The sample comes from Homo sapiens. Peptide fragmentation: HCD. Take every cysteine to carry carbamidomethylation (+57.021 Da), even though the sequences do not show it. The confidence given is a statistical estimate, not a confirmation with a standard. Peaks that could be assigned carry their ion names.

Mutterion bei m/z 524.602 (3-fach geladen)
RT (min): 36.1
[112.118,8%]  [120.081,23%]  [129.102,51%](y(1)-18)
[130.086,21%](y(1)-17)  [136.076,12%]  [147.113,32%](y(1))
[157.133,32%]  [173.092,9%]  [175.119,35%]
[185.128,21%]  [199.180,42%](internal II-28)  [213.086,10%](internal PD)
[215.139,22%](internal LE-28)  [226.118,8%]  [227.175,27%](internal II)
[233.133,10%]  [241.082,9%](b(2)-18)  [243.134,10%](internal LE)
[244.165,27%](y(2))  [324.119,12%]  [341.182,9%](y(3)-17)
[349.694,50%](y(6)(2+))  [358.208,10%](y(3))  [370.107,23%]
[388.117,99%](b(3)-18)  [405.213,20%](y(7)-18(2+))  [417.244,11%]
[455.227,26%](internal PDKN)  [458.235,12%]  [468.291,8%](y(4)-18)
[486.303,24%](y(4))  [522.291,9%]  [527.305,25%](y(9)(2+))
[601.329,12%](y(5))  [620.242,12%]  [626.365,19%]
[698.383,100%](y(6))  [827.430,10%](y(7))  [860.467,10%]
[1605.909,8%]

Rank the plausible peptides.
EEM(ox)IILEPDKNPK (prob. 0.99)

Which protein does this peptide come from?
Exosome complex component RRP45 (EXOSC9, Q06265), residues 397 to 409.

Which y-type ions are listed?
y1, y2, y3, y4, y5, y6, y7 and y9.

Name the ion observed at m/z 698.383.
The m/z 698.383 peak is y(6), meaning the last 6 residues (PDKNPK), charge 1+.